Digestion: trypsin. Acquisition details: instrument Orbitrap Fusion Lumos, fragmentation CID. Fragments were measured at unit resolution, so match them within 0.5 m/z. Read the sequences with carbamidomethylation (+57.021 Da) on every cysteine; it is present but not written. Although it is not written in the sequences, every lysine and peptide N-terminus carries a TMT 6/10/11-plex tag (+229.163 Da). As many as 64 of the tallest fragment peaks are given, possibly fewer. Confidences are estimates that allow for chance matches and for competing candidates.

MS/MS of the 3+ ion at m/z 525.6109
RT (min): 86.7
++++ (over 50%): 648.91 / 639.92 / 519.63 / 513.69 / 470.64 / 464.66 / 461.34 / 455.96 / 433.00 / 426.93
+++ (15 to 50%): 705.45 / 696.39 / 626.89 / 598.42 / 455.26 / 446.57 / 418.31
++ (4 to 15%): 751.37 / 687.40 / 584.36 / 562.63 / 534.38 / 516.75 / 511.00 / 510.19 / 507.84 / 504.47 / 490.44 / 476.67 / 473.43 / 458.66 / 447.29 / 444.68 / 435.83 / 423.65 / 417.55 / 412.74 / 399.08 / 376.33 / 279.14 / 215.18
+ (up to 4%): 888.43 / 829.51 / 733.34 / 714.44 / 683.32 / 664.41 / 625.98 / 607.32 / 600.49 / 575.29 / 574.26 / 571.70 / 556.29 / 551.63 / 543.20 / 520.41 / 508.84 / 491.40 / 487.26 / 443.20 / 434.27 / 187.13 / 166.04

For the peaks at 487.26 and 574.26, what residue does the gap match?
Observed difference: 87.00. Matching residue: serine (S). Residue mass: 87.03.

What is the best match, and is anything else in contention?
EQSLHSFHTLF
Estimated confidence: 0.99

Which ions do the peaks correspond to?
166.04 [y1] | 279.14 [y2] | 376.33 [y6^2] | 412.74 [b5^2] | 433.00 [b9^3] | 444.68 [y7^2] | 455.96 [b6^2] | 470.64 [b10^3] | 487.26 [b2] | 519.63 [prec-H2O^3] | 556.29 [b3-H2O] | 574.26 [b3] | 598.42 [b8^2] | 639.92 [b9-H2O^2] | 648.91 [b9^2] | 664.41 [y5] | 687.40 [b4] | 696.39 [b10-H2O^2] | 705.45 [b10^2] | 751.37 [y6] | 888.43 [y7]

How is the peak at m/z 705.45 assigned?
m/z 705.45: b10^2, the first 10 residues (EQSLHSFHTL), charge 2+.

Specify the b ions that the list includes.
b2, b3, b4, b5, b6, b8, b9 and b10.

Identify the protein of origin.
Histone-lysine N-methyltransferase EZH1 (EZH1, Q92800), residues 288 to 298; it is shared, with other genes numbering 1.

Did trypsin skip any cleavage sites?
None.